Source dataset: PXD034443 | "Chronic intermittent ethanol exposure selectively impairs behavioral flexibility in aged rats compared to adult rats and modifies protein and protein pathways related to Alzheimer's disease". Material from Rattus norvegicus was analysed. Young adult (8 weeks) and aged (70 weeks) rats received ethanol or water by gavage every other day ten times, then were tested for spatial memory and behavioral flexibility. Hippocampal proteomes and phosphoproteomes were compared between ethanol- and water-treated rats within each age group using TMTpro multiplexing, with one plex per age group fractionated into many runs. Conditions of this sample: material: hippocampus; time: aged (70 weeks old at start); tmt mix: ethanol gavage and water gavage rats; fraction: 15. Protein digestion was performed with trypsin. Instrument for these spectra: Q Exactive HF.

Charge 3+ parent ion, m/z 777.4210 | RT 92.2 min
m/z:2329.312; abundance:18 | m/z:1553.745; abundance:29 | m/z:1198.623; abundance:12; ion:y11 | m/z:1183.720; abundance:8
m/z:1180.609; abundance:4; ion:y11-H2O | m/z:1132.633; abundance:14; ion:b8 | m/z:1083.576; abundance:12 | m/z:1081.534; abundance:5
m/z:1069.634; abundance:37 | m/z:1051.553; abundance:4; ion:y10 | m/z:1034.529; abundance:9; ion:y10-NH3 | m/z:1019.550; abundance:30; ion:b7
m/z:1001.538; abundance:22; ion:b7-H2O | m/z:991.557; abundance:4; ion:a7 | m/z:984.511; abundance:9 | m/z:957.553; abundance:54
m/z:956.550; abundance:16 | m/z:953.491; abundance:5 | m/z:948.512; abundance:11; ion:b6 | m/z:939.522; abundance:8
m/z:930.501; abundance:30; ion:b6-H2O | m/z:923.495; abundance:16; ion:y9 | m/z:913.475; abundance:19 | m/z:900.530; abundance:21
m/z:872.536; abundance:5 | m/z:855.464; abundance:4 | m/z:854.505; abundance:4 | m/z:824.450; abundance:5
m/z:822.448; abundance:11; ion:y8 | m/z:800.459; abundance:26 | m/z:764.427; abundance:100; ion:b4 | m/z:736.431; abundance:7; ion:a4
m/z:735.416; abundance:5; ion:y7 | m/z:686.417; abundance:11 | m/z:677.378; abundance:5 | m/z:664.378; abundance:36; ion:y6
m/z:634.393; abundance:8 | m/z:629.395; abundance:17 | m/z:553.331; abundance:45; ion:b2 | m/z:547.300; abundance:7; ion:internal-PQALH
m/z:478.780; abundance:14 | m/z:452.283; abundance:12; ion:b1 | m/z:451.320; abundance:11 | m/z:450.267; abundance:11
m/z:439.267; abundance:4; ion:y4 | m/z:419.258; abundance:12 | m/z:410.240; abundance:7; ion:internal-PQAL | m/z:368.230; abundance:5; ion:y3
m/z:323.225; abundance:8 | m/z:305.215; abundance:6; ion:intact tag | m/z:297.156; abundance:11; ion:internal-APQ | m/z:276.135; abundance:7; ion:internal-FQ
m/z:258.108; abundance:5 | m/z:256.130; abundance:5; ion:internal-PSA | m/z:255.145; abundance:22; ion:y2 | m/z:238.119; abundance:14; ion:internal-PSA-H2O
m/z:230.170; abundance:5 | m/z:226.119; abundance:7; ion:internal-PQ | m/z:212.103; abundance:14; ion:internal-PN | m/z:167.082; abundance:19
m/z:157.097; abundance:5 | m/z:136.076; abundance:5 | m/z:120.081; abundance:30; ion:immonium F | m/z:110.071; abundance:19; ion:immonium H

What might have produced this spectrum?
[TMTpro]-FTPNPSAIFQTSAPQALHV
How sure: very strong, 99%

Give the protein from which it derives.
MAP6 domain containing 1 (Map6d1, A0ABK0L8G5), residues 173 to 191.

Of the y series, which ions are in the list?
y2, y3, y4, y6, y7, y8, y9, y10 and y11.

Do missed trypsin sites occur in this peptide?
No site was missed.